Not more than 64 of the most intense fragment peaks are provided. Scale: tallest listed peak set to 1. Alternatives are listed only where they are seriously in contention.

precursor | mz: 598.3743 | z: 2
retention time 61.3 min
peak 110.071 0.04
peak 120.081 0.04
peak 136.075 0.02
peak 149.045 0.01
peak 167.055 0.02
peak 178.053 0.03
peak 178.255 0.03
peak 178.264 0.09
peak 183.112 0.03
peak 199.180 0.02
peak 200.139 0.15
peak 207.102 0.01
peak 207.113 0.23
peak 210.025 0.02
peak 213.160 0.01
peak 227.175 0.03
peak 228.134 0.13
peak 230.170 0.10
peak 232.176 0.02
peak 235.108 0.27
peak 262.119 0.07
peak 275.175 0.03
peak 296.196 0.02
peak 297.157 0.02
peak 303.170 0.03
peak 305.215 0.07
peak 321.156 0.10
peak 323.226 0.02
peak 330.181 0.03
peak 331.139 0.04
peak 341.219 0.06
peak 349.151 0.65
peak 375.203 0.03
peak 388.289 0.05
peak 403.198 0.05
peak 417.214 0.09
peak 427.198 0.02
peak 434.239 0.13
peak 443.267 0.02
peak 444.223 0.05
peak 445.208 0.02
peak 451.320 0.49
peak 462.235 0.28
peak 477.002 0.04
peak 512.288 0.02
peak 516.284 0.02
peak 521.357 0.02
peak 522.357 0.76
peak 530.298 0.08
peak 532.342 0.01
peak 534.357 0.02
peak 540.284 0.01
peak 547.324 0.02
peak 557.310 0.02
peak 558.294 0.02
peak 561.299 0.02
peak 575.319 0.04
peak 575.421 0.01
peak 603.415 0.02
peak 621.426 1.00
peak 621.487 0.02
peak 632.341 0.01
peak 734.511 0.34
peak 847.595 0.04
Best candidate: SFNLIVAK[TMTpro] (very strong, 99%)
Explained intensity: 82%
Cleavages seen: 6 of 7
Order not fixed by the main ion series: S1-F2
Fragment ions:
- y1, 451.320
- y2, 522.357
- y3, 621.426
- y4, 734.511
- y5, 847.595
- b2, 235.108
- b3, 349.151
- b4, 462.235
- b5, 575.319
- y3-H2O, 603.415
- b3-H2O, 331.139
- b4-H2O, 444.223
- b4-NH3, 445.208
- b5-H2O, 557.310
- b5-NH3, 558.294
- a2, 207.113
- a3, 321.156
- a4, 434.239
- a5, 547.324
- internal LI-CO, 199.180
- internal NL-CO, 200.139
- internal IV, 213.160
- internal LI, 227.175
- internal NL, 228.134
- internal FN, 262.119
- internal NLI, 341.219
- internal FNL, 375.203
- Imm-F, 120.081
- tag ion, 305.215

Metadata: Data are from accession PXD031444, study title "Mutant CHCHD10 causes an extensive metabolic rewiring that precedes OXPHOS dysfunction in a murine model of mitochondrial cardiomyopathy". The sample was obtained from Mus musculus. Sample conditions: material: heart. Cleaved with trypsin. The instrument in this experiment was Orbitrap Fusion Lumos; ions were fragmented by HCD.